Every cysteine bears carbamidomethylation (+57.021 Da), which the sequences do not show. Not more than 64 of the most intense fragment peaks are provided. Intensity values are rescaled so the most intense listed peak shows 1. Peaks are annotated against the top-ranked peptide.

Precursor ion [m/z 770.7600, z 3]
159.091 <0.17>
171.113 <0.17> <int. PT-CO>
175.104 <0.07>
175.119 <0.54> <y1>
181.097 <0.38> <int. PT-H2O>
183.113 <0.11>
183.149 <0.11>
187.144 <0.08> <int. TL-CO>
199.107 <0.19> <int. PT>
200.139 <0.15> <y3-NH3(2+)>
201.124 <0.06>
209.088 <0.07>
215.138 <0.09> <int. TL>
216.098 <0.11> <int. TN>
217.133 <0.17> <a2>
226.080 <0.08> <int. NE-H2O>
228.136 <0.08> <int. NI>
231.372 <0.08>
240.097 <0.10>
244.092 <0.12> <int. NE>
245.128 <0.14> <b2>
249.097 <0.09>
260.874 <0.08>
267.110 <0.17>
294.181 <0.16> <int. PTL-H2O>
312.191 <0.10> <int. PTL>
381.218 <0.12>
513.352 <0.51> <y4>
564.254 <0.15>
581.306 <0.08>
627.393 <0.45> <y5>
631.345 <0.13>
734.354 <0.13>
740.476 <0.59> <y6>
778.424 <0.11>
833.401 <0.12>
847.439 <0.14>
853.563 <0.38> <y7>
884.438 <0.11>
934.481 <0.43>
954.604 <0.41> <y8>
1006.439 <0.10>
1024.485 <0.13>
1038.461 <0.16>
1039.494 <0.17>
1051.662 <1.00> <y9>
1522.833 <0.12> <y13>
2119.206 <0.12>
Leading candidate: FPTLTNINENNPTLLNPIKR as its M+1 isotope
Estimated probability: 90%
Runners-up: nothing close
Elemental formula: C103H169N29O31 | Intensity explained: 64% | From protein: NADH-ubiquinone oxidoreductase chain 5 (MT-ND5, P03915) | Position in protein: 437-456 | Organism: Homo sapiens | Measured neutral mass: 2309.258 Da (M+1 peak) | Residues the ladder does not order: F1-P2, T3-I7, N8-N11, P17-K19

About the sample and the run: Sample: Homo sapiens. Recorded for this sample: material: cultured cells; fraction: HILIC fraction 11. The peptides result from digestion with trypsin. Note that fragmentation was by HCD.